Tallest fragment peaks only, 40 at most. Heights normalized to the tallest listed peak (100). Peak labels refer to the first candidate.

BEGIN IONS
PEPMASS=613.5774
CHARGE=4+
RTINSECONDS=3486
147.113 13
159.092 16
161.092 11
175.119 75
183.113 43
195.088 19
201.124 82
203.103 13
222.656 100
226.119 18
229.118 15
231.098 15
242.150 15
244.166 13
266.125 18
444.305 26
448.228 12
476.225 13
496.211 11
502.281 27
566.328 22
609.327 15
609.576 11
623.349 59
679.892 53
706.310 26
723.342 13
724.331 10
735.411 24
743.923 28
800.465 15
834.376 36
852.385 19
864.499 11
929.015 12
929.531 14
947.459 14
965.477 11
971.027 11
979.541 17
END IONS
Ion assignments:
mz,ion
175.119,y_1
444.305,y_3
222.656,y_3^2
502.281,y_8^2
566.328,y_9^2
623.349,y_10^2
679.892,y_11^2
743.923,y_12^2
800.465,y_13^2
864.499,y_14^2
929.015,y_15^2
979.541,y_16^2
229.118,b_2
724.331,b_7
852.385,b_8
965.477,b_9
735.411,y_12-NH3^2
971.027,y_16-NH3^2
476.225,b_5-H2O
706.310,b_7-H2O
834.376,b_8-H2O
947.459,b_9-H2O
201.124,a_2
609.327,prec-NH3^4
195.088,internal GH
203.103,internal TE-CO
231.098,internal TE
242.150,internal QL
266.125,internal AGH
609.576,prec-NH3^4 isotope
Candidates:
  EVAGHTEQLQINKTEITDLRR (confidence 0.99)
Mods: none
Theoretical neutral mass: 2450.2877 Da
Share of listed intensity explained: 83%
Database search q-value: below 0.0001
Species: Equus caballus
Order not shown by the fragments: E1-V2, A3-H5, T14-D18, L19-R20

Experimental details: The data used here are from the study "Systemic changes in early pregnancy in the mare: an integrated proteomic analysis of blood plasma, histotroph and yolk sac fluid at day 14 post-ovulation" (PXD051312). The sample comes from Equus caballus. Protease for the digest: trypsin. Fragmented using HCD.